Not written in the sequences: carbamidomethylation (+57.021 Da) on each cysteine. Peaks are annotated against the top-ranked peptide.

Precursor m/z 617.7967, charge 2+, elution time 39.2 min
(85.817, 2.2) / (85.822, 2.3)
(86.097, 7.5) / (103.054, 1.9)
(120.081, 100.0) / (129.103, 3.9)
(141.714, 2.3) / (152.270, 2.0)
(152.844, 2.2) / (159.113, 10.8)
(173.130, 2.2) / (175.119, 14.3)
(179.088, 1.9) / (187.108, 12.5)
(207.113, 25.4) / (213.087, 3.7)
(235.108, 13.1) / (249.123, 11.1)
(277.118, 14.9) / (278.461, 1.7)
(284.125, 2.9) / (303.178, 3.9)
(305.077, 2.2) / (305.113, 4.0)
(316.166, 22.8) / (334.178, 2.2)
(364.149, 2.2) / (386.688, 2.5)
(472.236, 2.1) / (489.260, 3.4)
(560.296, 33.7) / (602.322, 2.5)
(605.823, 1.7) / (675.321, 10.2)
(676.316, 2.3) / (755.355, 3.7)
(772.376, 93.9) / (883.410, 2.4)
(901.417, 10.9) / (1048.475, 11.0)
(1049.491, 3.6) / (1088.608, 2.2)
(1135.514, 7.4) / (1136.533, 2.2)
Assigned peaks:
mz,ion
175.119,y1
303.178,y2
489.260,y3
560.296,y4
675.321,y5
772.376,y6
386.688,y6^2+
901.417,y7
1048.475,y8
1135.514,y9
187.108,b2
334.178,b3
472.236,y3-NH3
755.355,y6-NH3
883.410,y7-H2O
316.166,b3-H2O
159.113,a2
207.113,int. SF-CO
213.087,int. PD
235.108,int. SF
249.123,int. FE-CO
277.118,int. FE
284.125,int. PDA
364.149,int. SFE
120.081,F immonium
Interpretation: VSFEPDAWQR 0.99
PTMs: none | Matched intensity: 89% | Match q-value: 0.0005 | From protein: DEAD/DEAH box helicase (SMACR_01134, A0A8S8ZM46) | Protein positions: 729-738 | Species: Sordaria macrospora | Precursor neutral mass: 1233.579 Da | Order not fixed by the main ion series: none

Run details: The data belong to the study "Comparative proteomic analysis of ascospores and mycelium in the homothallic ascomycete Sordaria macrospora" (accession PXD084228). Derived from Sordaria macrospora. Sample conditions: genotype: wild type; medium: SWG medium. The protease used was trypsin. How were the spectra acquired? On Q Exactive HF, using HCD.